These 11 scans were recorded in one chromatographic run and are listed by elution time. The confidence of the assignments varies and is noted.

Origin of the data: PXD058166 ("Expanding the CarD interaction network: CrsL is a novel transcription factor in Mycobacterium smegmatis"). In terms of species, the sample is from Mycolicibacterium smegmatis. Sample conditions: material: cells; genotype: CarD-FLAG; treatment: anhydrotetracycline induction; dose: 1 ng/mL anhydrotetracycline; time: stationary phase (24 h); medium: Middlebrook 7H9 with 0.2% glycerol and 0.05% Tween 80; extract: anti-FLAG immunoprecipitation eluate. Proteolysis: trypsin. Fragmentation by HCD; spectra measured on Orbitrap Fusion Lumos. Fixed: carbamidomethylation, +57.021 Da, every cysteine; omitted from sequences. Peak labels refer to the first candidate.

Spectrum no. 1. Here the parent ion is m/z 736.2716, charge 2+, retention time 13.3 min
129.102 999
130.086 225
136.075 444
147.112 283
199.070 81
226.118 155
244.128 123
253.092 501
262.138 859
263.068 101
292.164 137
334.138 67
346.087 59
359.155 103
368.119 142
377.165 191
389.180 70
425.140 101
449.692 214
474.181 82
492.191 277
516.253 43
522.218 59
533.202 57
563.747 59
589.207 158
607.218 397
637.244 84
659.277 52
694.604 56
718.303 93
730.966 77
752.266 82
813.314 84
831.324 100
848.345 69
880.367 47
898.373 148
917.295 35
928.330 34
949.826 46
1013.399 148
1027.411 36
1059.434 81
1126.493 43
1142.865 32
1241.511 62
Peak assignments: none
Ranking: unidentified
Neutral mass: 1470.529 Da

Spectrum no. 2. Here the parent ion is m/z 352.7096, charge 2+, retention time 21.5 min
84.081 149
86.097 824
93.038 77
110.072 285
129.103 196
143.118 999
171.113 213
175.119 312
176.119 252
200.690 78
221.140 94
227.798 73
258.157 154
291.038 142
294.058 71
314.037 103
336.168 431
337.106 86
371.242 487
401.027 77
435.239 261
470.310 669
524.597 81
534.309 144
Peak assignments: none
Ranking: no confident match
Neutral mass: 703.405 Da

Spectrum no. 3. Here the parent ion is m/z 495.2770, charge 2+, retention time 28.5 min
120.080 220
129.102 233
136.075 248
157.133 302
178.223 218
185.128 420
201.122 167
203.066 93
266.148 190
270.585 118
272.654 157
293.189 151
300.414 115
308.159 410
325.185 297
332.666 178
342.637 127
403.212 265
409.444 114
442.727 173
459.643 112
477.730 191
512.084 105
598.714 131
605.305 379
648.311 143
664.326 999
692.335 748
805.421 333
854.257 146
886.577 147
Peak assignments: 403.212 -> y3 | 605.305 -> y5 | 692.335 -> y6 | 805.421 -> y7 | 185.128 -> b2 | 157.133 -> a2
Ranking: {"LAISTTPMR": "strong, 85%"}
Calculated monoisotopic mass: 988.5376 Da
Neutral mass: 988.539 Da
Residues whose order the peaks leave open: L1-A2, P7-R9

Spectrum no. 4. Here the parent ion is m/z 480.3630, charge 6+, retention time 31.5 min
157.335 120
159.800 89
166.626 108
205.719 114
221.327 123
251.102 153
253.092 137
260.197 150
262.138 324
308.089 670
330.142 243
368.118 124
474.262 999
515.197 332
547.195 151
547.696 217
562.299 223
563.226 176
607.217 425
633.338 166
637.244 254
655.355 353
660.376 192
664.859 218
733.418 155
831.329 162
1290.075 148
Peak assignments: none
Ranking: not identified
Neutral mass: 2876.134 Da

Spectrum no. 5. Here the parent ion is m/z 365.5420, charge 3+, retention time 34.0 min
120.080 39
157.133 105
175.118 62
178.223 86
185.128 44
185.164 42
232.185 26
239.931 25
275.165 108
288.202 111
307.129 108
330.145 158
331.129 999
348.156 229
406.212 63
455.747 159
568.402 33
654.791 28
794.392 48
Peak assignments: 175.118 -> y1 | 275.165 -> y4++ | 406.212 -> y6++ | 455.747 -> y7++ | 185.128 -> b2 | 794.392 -> y6-NH3 | 157.133 -> a2 | 120.080 -> F immonium
Ranking: {"ALVFDRFAR": "strong, 90%"}
Calculated monoisotopic mass: 1093.6033 Da
Protein's organism: Mycolicibacterium smegmatis
Neutral mass: 1093.604 Da
Residues whose order the peaks leave open: A1-L2, F4-D5, R6-A8

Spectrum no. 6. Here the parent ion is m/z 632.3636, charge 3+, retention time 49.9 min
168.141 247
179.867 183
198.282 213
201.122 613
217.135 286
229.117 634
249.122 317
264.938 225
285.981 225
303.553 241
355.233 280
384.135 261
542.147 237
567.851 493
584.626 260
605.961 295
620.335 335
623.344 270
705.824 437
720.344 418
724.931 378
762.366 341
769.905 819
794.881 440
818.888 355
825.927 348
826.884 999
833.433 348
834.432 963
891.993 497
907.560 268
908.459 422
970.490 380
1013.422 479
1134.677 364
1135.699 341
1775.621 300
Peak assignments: 907.560 -> y8 | 1134.677 -> y10 | 567.851 -> y10++ | 724.931 -> y13++ | 970.490 -> b9-H2O
Ranking: {"LGFETNVVQLHQVLAVK": "weak, 45%"}
Neutral mass: 1894.069 Da

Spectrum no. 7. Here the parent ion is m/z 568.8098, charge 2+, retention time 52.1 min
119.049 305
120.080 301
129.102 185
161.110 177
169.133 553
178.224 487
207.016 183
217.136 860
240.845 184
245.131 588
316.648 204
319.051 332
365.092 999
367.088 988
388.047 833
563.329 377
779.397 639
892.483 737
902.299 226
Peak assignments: 563.329 -> y5 | 779.397 -> y7 | 892.483 -> y8 | 245.131 -> b2 | 217.136 -> a2 | 120.080 -> F immonium
Ranking: {"IMLTDFGIAR": "strong, 85%"}
Calculated monoisotopic mass: 1135.6060 Da
Neutral mass: 1135.605 Da
Residues whose order the peaks leave open: I1-M2, T4-D5, F6-R10

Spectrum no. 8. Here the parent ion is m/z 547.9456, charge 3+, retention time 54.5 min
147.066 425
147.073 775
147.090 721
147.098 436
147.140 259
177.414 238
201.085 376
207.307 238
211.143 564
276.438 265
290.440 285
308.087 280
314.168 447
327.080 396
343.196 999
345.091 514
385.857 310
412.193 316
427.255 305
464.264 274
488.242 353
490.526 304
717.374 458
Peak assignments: none
Ranking: unassigned
Neutral mass: 1640.815 Da

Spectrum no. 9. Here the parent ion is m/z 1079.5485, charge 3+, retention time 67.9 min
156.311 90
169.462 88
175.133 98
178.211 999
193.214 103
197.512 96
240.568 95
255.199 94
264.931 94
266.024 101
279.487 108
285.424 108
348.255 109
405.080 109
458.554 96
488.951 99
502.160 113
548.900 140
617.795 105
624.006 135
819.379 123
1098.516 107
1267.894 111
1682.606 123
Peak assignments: none
Ranking: no peptide assigned
Neutral mass: 3235.624 Da

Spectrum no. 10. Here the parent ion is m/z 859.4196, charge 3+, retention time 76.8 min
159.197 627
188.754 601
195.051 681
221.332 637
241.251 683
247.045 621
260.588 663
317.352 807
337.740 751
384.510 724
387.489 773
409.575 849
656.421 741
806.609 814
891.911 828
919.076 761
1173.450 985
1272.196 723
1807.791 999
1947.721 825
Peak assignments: none
Ranking: unidentified
Neutral mass: 2575.237 Da

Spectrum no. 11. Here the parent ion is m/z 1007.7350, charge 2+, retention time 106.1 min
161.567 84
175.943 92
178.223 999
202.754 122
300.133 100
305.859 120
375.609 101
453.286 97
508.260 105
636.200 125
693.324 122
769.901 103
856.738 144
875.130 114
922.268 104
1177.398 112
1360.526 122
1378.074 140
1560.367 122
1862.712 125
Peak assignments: none
Ranking: unknown
Neutral mass: 2013.455 Da